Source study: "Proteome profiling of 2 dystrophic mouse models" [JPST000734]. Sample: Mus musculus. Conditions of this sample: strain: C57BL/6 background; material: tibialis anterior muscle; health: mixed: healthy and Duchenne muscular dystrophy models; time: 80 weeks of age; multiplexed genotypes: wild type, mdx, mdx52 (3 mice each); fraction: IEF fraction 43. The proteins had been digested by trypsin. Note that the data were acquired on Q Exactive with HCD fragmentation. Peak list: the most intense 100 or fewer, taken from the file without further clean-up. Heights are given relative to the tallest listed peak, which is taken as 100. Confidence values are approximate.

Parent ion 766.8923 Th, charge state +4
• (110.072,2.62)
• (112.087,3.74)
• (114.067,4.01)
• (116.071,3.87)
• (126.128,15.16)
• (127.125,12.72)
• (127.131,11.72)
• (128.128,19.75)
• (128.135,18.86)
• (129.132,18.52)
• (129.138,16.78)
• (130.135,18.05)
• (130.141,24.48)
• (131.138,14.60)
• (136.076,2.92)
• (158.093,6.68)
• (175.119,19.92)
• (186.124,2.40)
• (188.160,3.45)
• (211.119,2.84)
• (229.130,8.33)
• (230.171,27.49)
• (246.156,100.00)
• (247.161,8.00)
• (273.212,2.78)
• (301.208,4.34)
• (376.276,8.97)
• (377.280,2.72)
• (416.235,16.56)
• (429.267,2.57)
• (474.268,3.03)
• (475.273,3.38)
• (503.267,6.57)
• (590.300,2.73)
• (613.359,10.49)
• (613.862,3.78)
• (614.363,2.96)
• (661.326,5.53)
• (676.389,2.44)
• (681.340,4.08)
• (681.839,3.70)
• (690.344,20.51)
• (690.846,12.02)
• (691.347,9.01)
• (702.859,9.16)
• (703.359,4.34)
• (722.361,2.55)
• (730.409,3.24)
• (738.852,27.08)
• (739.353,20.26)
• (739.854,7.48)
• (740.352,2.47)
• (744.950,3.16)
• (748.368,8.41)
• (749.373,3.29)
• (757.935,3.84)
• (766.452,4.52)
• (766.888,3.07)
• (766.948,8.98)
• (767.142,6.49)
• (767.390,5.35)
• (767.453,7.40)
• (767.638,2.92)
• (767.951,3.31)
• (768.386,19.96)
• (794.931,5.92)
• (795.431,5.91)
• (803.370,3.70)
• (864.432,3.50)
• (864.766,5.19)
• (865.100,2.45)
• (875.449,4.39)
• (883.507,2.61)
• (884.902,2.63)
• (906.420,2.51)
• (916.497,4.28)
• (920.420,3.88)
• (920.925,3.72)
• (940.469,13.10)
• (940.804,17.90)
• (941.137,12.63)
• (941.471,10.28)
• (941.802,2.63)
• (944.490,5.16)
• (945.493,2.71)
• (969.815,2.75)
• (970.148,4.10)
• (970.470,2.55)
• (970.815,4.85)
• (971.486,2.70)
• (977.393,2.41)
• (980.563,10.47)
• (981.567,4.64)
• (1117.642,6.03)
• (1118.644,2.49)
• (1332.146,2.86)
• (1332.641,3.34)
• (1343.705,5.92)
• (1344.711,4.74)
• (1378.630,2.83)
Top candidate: [+229.1629]-GSESTGPVTC[+57.0215]RDEYAPPK[+229.1629]AELDAR (prob. 99%)
PTMs: a TMT 6/10/11-plex tag on the N-terminus, carbamidomethylation on C10 and a TMT 6/10/11-plex tag on K18
Chemical formula: C124[13C]8H212N34[15N]2O45S
Monoisotopic mass: 3063.5337 Da
Precursor mass error: +2.1 ppm
Matched intensity: 70%
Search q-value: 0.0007
Protein match: Titin (Ttn, A2ASS6)
Residues: 30817-30840
Observed mass: 3063.540 Da
Peak identities:
ion	m/z
y2	246.16
intact tag	230.17
b12++	738.85
reporter	130.14
b12++ iso1	739.35
y1	175.12
reporter	128.13
reporter	128.14
reporter	129.13
reporter	130.14
b22+++ iso1	940.80
reporter	129.14
reporter	126.13
reporter	131.14
b22+++	940.47
reporter	127.13
b22+++ iso2	941.14
reporter	127.13
y9++	613.36
b22+++ iso3	941.47
b6	748.37
y2-NH3	229.13
y2 iso1	247.16
b12++ iso2	739.85
y1-NH3	158.09
b3	503.27
prec++++ iso1	767.14
y12++	794.93
y12++ iso1	795.43
prec++++ iso2	767.39
b20+++ iso1	864.77
b8	944.49
a8	916.50
b11++	681.34
b15++	920.42
y9++ iso1	613.86
imm(R-NH3)	112.09
b15++ iso1	920.93
b13++	803.37
b11++ iso1	681.84
b20+++	864.43
a3	475.27
b6 iso1	749.37
y11++	730.41
prec++++	766.89
y4	474.27
y9++ iso2	614.36
imm(Y)	136.08
prec++++ iso3	767.64
b4	590.30
b8 iso1	945.49
b14++	884.90
int PK[+229.1629]AELD	883.51
b12++ iso3	740.35
b20+++ iso2	865.10